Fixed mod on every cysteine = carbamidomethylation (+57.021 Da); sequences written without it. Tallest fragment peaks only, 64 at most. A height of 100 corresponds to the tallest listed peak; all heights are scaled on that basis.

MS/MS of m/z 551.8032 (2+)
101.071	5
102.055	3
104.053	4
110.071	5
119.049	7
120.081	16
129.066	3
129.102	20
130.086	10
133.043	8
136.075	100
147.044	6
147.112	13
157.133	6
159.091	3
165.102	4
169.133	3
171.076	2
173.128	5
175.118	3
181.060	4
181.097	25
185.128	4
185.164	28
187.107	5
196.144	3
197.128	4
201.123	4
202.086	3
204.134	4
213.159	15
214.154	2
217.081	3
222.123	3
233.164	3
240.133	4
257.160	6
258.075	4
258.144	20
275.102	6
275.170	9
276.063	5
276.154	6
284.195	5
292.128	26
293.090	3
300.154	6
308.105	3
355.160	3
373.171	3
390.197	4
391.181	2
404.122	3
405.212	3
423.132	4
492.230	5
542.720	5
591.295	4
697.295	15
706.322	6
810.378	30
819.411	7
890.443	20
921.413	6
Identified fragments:
- immonium E, 102.055
- y1-H2O, 129.102
- y1-NH3, 130.086
- y1, 147.112
- a2, 185.164
- b2, 213.159
- y2-H2O, 258.144
- y2, 276.154
- b3, 284.195
- AID internal, 300.154
- y3-H2O, 373.171
- y3, 391.181
- y4, 492.230
- y5, 591.295
- y6, 706.322
- y7, 819.411
- y8, 890.443
ID: LVAIDVTDEK, probability 0.99
Chemical formula: C48H83N11O18; Calculated monoisotopic mass: 1101.5918 Da; Matched intensity: 31%; Cleavages seen: 8 of 9; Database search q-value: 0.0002; Organism: Brugia malayi; Observed mass: 1101.592 Da; Stretches of unproven order: L1-V2

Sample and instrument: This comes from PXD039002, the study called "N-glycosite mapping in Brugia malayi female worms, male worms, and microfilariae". Taxon: Brugia malayi. Sample details: material: whole worms; time: adult male; treatment: PNGase F deglycosylation in 18O water; extract: total tryptic peptides (no enrichment). Protein cleavage by trypsin. Instrument = Q Exactive.